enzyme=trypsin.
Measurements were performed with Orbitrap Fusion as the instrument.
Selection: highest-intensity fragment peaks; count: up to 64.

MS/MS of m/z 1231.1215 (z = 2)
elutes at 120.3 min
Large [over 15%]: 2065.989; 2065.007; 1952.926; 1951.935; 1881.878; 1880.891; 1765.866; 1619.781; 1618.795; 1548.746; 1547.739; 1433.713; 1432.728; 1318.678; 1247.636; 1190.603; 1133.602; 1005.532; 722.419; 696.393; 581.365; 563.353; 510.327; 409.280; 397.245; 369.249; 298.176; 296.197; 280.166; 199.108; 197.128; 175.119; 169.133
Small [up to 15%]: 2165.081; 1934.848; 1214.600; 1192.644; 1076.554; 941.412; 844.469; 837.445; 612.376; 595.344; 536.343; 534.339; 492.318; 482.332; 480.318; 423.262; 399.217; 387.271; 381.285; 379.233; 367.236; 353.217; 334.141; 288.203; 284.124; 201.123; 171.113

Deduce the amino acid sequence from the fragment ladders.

A neutral mass of 2460.228 Da follows from the precursor at m/z 1231.1215 with charge 2+.

y-ion ladder, read starting at the C-terminus, from H2O plus a proton (19.018):
y1 175.119: +156.101 = R
y2 288.203: +113.084 = L/I
y3 387.271: +99.068 = V
y4 534.339: +147.068 = F
y6 722.419: +188.080 = a gap that could be G + M, or S + T
y7 837.445: +115.026 = D
y9 1005.532: +168.087 = a gap that could be A + P
y10 1076.554: +71.022 = A
y 1190.603: +114.049 = tentatively N, or G + G
y 1247.636: +57.033 = G
y 1318.678: +71.042 = A
y 1432.728: +114.050 = N
y 1547.739: +115.011 = D
y 1618.795: +71.056 = A
y 1765.866: +147.071 = F
y 1880.891: +115.025 = D
y 1951.935: +71.044 = A
y 2065.007: +113.072 = L/I
Remaining mass between the last y ion and MH+: 396.23 = a gap of unknown composition

With a proton (1.007) as the starting point, the b ladder from the N-terminus reads:
b2 199.108: +198.101 = a gap that could be P + T
b3 298.176: +99.068 = V
b4 397.245: +99.069 = V
b5 510.327: +113.082 = L/I
b6 581.365: +71.038 = A
b7 696.393: +115.028 = D
b 1214.600: +518.207 = a gap of unknown composition

That gives {198.101}VVLADFADNAG{114.049}A{168.087}D{188.080}FVLR; these steps do not settle the rest. Leu and Ile weigh the same, so both are written L.

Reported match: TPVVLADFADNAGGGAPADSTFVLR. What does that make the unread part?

198.101: TP, 198.100 by calculation
114.049: GG, 114.043 by calculation
168.087: PA, 168.090 by calculation
188.080: ST, 188.080 by calculation
Its calculated mass is 2460.229 Da, and the precursor gives 2460.228.

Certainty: high
Interpreted peaks:
1005.53,y9
722.42,y6
1247.64,y13
397.25,b4
298.18,b3
1881.88,y19 iso1
1952.93,y20 iso1
1432.73,y15
296.20,internal PVV
1618.80,y17
1765.87,y18
1548.75,y16 iso1
510.33,b5
1318.68,y14
1547.74,y16
1951.94,y20
1880.89,y19
175.12,y1
696.39,b7
197.13,internal PV
1190.60,y12
199.11,b2
280.17,b3-H2O
1133.60,y11
409.28,internal PVVL
169.13,internal PV-CO
369.25,a4
2065.01,y21
563.35,b6-H2O
581.37,b6
1076.55,y10
288.20,y2
492.32,b5-H2O
482.33,a5
171.11,a2
387.27,y3
534.34,y4
595.34,internal PVVLAD
837.45,y7
480.32,internal PVVLA
379.23,b4-H2O
1214.60,b12
284.12,internal PAD
334.14,internal ADF